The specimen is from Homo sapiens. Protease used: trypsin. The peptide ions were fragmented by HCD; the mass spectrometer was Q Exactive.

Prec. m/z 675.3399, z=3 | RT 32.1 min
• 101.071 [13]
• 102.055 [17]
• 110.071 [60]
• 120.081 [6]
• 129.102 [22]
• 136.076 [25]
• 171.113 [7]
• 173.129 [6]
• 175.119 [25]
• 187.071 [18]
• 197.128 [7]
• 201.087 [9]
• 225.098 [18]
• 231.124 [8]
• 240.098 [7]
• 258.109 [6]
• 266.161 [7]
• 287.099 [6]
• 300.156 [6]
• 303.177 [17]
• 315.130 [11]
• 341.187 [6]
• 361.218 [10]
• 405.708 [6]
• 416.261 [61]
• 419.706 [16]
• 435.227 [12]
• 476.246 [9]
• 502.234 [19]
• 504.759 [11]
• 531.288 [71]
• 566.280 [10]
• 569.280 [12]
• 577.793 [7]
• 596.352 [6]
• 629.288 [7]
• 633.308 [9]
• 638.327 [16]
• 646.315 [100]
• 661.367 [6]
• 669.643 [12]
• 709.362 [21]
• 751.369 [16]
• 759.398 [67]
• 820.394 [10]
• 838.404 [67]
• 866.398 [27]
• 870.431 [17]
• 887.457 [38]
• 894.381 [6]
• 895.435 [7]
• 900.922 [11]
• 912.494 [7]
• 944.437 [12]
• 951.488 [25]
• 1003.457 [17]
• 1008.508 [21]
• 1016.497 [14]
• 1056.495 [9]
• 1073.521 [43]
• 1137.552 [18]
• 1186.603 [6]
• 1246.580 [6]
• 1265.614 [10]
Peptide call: KHADSVAELGEQIDN[+0.9840]LQR
Conf.: confident
Molecular formula: C84H138N26O32
Monoisotopic mass: 2022.9970 Da
Error: +0.4 ppm
Matched intensity: 76%
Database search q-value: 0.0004
Measured neutral mass: 2022.998 Da
Order not shown by the fragments: K1-H2, A3-V6
Matched peaks:
• 101.071 [13] imm(Q)
• 102.055 [17] imm(E)
• 110.071 [60] imm(H)
• 120.081 [6] unknown
• 129.102 [22] unknown
• 136.076 [25] unknown
• 171.113 [7] internal-VA
• 173.129 [6] unknown
• 175.119 [25] y1
• 187.071 [18] internal-AD
• 197.128 [7] unknown
• 201.087 [9] internal-AE
• 225.098 [18] unknown
• 231.124 [8] unknown
• 240.098 [7] internal-EQ-H2O
• 258.109 [6] internal-EQ
• 266.161 [7] b2
• 287.099 [6] unknown
• 300.156 [6] internal-VAE
• 303.177 [17] y2
• 315.130 [11] internal-GEQ
• 341.187 [6] unknown
• 361.218 [10] unknown
• 405.708 [6] unknown
• 416.261 [61] y3
• 419.706 [16] b8(2+)
• 435.227 [12] y7-H2O(2+)
• 476.246 [9] b9(2+)
• 502.234 [19] unknown
• 504.759 [11] b10(2+)
• 531.288 [71] y4
• 566.280 [10] unknown
• 569.280 [12] b11(2+)
• 577.793 [7] unknown
• 596.352 [6] unknown
• 629.288 [7] y5-NH3
• 633.308 [9] b12(2+)
• 638.327 [16] b6
• 646.315 [100] y5
• 661.367 [6] unknown
• 669.643 [12] unknown
• 709.362 [21] b7
• 751.369 [16] unknown
• 759.398 [67] y6
• 820.394 [10] b8-H2O
• 838.404 [67] b8
• 866.398 [27] unknown
• 870.431 [17] y7-NH3
• 887.457 [38] y7
• 894.381 [6] unknown
• 895.435 [7] unknown
• 900.922 [11] unknown
• 912.494 [7] unknown
• 944.437 [12] unknown
• 951.488 [25] b9
• 1003.457 [17] unknown
• 1008.508 [21] b10
• 1016.497 [14] y8
• 1056.495 [9] y9-NH3
• 1073.521 [43] y9
• 1137.552 [18] b11
• 1186.603 [6] y10
• 1246.580 [6] unknown
• 1265.614 [10] b12